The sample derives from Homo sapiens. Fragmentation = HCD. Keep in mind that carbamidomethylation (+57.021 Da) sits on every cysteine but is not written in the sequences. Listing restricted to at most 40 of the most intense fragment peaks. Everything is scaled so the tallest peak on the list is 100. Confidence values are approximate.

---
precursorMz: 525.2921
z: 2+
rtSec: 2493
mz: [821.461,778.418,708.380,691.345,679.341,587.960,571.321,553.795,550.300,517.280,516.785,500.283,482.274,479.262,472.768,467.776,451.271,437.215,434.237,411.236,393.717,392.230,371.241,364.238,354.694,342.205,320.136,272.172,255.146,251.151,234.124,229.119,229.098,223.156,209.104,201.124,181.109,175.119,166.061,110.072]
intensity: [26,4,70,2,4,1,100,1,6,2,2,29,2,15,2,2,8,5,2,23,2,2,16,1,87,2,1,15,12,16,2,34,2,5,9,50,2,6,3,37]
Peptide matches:
1) DILHAEVPR, confident, 99%
Mods: none
Molecular formula: C46H76N14O14
Theoretical neutral mass: 1048.5665 Da
Precursor mass error: +3.0 ppm
Intensity explained: 95%
Cleavages seen: 8 of 8
Protein match: Phospholipase B1, membrane-associated (PLB1, Q6P1J6)
Taxon: Homo sapiens
Peak identities: y1 (175.119) | y2 (272.172) | y3 (371.241) | y4 (500.283) | y5 (571.321) | y6 (708.380) | y6 2+ (354.694) | y7 (821.461) | y7 2+ (411.236) | y8 2+ (467.776) | b2 (229.119) | b3 (342.205) | b4 (479.262) | b5 (550.300) | b6 (679.341) | b7 (778.418) | y2-NH3 (255.146) | y4-H2O (482.274) | a2 (201.124) | internal-HA-CO (181.109) | internal-HA (209.104) | internal-LH-CO (223.156) | internal-LH (251.151) | internal-ILH (364.238) | internal-HAEV (437.215) | Imm-H (110.072)